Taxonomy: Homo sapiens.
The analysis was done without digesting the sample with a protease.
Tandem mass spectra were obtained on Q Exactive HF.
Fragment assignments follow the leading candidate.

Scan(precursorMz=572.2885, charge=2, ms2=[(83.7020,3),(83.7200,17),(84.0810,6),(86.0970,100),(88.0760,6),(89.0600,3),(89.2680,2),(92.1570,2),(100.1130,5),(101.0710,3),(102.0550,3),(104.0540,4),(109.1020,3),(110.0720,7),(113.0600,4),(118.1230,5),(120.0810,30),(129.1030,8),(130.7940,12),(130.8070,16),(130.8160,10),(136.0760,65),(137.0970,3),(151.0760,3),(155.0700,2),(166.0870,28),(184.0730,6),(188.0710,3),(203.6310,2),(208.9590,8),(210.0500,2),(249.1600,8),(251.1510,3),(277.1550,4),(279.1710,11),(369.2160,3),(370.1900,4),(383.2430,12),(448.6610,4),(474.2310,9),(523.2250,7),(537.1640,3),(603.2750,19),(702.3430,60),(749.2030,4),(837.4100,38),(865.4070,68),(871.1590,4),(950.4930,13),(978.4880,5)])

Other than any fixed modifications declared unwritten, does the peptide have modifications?
No, there is none to report.

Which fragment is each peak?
[(166.0870, "y1 +F"), (279.1710, "y2 +L"), (474.2310, "b4"), (603.2750, "b5 +E"), (702.3430, "b6 +V"), (865.4070, "b7 +Y"), (978.4880, "b8 +L"), (837.4100, "a7"), (950.4930, "a8"), (249.1600, "int. YL-CO"), (277.1550, "int. YL"), (86.0970, "immonium L/I"), (102.0550, "immonium E"), (120.0810, "immonium F"), (136.0760, "immonium Y")]

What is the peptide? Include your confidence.
* RTTDEVYLF 99%